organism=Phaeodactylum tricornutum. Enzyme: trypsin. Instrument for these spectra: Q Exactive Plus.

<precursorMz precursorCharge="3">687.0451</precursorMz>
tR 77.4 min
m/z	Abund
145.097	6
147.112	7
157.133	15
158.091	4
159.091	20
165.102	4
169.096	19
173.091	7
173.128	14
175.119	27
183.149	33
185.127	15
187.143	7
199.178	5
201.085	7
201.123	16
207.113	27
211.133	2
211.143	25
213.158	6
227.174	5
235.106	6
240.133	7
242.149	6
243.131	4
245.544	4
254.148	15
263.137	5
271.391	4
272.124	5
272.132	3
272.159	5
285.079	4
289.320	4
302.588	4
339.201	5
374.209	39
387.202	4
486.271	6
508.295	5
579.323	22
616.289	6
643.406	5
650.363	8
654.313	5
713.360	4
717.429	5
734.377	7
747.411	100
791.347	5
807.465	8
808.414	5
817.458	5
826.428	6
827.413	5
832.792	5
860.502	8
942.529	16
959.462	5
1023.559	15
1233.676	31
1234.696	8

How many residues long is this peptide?
The peptide is 19 residues long.

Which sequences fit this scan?
ATVTDQPIPLYLPAAFVSR (99%)

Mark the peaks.
a2 145.097
y1-NH3 158.091
int(PA) 169.096
b2 173.091
int(TV-CO) 173.128
y1 175.119
int(PI-CO) 183.149
int(TV) 201.123
int(PI) 211.143
int(PAA) 240.133
b3-H2O 254.148
b3 272.159
int(QPI) 339.201
y7++ 374.209
int(PAAF) 387.202
int(PAAFV) 486.271
y5 579.323
b6 616.289
y6 650.363
y7 747.411
b8-H2O 808.414
b8 826.428
y8 860.502
y9 1023.559

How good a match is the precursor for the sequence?
Taking 687.0456 as the calculated m/z, the error equals -0.7 ppm.

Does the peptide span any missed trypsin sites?
No, none.